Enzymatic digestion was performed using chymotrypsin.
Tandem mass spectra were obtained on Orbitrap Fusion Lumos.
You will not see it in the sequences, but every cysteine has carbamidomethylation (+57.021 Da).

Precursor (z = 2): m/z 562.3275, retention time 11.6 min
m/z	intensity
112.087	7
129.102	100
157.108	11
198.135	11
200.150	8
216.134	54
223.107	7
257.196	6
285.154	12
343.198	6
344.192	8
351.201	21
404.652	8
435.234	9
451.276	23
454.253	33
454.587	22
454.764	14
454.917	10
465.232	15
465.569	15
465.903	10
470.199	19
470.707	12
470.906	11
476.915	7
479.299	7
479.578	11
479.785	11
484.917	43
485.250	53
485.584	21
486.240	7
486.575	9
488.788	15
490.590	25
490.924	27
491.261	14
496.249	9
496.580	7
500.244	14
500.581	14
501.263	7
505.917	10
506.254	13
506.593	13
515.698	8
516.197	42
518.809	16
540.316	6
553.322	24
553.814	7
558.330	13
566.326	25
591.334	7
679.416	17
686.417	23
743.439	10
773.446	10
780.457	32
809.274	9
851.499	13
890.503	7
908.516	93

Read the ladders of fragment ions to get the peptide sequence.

A precursor at m/z 562.3275 with charge 2+ means a neutral mass of 1122.640 Da.

y-ion ladder, read starting at the C-terminus, from H2O plus a proton (19.018):
y2 223.107: +204.089 = a gap (could be F + G, in either order)
y3 351.201: +128.094 = K
y4 479.299: +128.098 = K
y5 566.326: +87.027 = S
y6 679.416: +113.090 = L/I
y7 780.457: +101.041 = T
y8 851.499: +71.042 = A
y9 908.516: +57.017 = G
Intact peptide (MH+) less the final y ion: 215.13 = a gap (could be K + S, in either order)

The b ions, taken from the N-terminus, build up from a proton (1.007):
b2 216.134: +215.127 = a gap (could be K + S, in either order)
b? 344.192: +128.058 = a gap (could be Q, or A + G, in either order)
b? 558.330: +214.138 = a gap (could be L/I + T, in either order)
b? 773.446: +215.116 = a gap (could be K + S, in either order)
From the last b ion up to MH+ less water: 332.19 = a stretch that the mass alone does not identify

Combined: [215.127 Da]GATLSKK[204.089 Da]. These steps give only the mass of each gap. Read L as L or I.

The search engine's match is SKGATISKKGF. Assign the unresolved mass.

- SK: calculated 215.127, observed 215.127
- GF: calculated 204.090, observed 204.089
Peptide mass: 1122.640 Da (calculated).

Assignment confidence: 99%
Peak labels: 908.516 [y9], 216.134 [b2], 780.457 [y7], 566.326 [y5], 553.322 [p-H2O 2+], 451.276 [b9 2+], 351.201 [y3], 679.416 [y6], 518.809 [y10 2+], 454.764 [y9 2+], 851.499 [y8], 558.330 [b6], 479.785 [b10 2+], 773.446 [b8], 344.192 [b4], 890.503 [y9-H2O], 479.299 [y4], 223.107 [y2], 553.814 [p-NH3 2+], 343.198 [internal GATI], 540.316 [b6-H2O]